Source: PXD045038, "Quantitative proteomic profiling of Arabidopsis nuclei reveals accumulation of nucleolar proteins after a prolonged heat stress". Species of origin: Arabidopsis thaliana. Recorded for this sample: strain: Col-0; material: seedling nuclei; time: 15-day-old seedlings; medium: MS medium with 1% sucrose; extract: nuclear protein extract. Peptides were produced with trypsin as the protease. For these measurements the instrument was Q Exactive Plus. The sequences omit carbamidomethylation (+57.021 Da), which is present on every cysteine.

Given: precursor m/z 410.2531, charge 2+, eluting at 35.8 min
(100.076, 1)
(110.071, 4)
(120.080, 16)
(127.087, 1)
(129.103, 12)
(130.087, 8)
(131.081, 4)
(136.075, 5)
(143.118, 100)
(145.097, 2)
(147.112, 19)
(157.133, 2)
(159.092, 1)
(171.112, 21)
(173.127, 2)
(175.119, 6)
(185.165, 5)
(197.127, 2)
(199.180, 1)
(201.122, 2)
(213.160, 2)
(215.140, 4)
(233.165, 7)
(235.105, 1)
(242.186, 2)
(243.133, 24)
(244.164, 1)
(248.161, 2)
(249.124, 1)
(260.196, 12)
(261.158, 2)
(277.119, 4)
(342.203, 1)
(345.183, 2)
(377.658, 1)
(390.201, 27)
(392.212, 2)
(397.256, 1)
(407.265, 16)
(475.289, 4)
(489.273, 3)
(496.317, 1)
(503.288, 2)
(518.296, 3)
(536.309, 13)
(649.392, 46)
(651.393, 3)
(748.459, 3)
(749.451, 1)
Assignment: AVLEFIK
Probability correct: 0.99
Intensity explained: 87%
Bond coverage: 6 of 6
Interpreted peaks:
- 120.08: imm. F
- 129.10: y(1)-H2O
- 130.09: y(1)-NH3
- 143.12: a(2)
- 147.11: y(1)
- 171.11: b(2)
- 185.17: internal VL-CO
- 213.16: internal VL
- 215.14: internal LE-CO
- 233.17: internal FI-CO
- 242.19: y(2)-H2O
- 243.13: internal LE
- 249.12: internal EF-CO
- 260.20: y(2)
- 261.16: internal FI
- 277.12: internal EF
- 342.20: internal VLE
- 390.20: internal LEF
- 407.27: y(3)
- 489.27: internal VLEF
- 503.29: internal LEFI
- 518.30: y(4)-H2O
- 536.31: y(4)
- 649.39: y(5)
- 748.46: y(6)